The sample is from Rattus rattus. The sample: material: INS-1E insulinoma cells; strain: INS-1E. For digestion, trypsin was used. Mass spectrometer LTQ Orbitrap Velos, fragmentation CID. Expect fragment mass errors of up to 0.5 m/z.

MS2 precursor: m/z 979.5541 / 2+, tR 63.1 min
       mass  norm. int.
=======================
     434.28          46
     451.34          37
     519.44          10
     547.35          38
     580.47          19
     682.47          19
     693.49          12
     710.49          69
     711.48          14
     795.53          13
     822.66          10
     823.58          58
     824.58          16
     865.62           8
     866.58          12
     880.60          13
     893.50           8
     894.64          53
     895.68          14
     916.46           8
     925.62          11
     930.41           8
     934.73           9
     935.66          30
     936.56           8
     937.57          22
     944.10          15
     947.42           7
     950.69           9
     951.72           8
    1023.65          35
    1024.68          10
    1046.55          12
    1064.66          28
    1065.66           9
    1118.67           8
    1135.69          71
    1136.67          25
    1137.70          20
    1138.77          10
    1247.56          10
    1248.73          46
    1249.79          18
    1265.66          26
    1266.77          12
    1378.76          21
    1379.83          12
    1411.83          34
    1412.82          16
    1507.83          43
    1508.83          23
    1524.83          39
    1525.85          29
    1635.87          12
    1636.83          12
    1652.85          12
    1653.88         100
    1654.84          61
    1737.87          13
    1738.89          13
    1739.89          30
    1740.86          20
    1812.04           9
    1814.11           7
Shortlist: {"(+304.21)-ELYLAENQIEK(+304.21)": "very high, 99%"}
Modifications: an iTRAQ 8-plex tag on the N-terminus and an iTRAQ 8-plex tag on K11 | Chemical formula: C74[13C]14H144N20[15N]2O27 | Error: -2.3 ppm | Bond coverage: 10 of 10 | Source protein: Leucine rich repeat containing 40 (Lrrc40, A0A8I6GL58) | Location: 269-279 | Residues whose order the peaks leave open: none
Annotated peaks: b1 434.28, y1 451.34, a2 519.44, b2 547.35, y2 580.47, a3 682.47, y3 693.49, b3 710.49, b3 M+1 711.48, a4 795.53, b4 823.58, b4 M+1 824.58, a5 866.58, b5 894.64, b5 M+1 895.68, y5 935.66, y5 M+1 936.56, b6 1023.65, b6 M+1 1024.68, y6-18 1046.55, y6 1064.66, y6 M+1 1065.66, y7-17 1118.67, y7 1135.69, y7 M+1 1136.67, b7 1137.70, b7 M+1 1138.77, y8 1248.73, y8 M+1 1249.79, b8 1265.66, b8 M+1 1266.77, b9 1378.76, b9 M+1 1379.83, y9 1411.83, y9 M+1 1412.82, b10 1507.83, b10 M+1 1508.83, y10 1524.83, y10 M+1 1525.85